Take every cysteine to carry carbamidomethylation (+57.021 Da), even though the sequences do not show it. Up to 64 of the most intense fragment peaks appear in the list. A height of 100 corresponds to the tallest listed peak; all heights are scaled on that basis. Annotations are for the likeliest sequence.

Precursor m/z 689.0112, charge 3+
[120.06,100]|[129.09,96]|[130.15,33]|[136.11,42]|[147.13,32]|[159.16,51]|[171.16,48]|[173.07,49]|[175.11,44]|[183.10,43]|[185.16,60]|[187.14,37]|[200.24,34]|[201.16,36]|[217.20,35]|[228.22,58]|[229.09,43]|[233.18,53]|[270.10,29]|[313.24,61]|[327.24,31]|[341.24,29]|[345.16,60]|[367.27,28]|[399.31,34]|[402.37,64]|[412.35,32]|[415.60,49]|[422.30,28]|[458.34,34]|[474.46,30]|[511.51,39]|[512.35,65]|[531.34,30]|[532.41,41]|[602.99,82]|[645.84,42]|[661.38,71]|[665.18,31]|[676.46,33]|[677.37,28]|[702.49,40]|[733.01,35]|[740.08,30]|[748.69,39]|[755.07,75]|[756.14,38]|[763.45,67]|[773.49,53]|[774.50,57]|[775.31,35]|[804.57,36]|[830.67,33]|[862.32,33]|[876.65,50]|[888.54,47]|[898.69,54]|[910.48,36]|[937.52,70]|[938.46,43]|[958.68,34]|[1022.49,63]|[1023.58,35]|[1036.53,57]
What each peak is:
175.11  y1+ +R
676.46  y6+
763.45  y7+ +S
876.65  y8+ +I
755.07  y13++
804.57  y14++ +V
173.07  b2+ +DG
345.16  b4+ +GD
458.34  b5+ +L
910.48  b17++
228.22  y2-H2O+
120.06  F immonium
136.11  Y immonium
First choice: DGGDLVYFQGHISPGIYAR
Posterior probability: 99%
PTMs: none | Molecular formula: C94H137N25O28 | Theoretical neutral mass: 2064.0065 Da | Error: +2.6 ppm | Explained intensity: 23% | Backbone bonds with an ion: 9 of 18 | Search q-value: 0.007 | Protein: Pyruvate dehydrogenase E1 component (aceE, P57301)

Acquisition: Biological source: Buchnera aphidicola str. APS (Acyrthosiphon pisum). Buchnera cells isolated from pea aphids, lysed (lysozyme, EDTA, Triton, DNase), pH 10, 5000g spins, 30,000g pellet in TET buffer; SDS-PAGE bands excised; C18 nanoLC-MS/MS on Orbitrap Fusion, HCD; SEQUEST/Proteome Discoverer. Proteins were digested with trypsin. Note that the instrument was Orbitrap Fusion. Fragment m/z values are accurate only to about 0.5.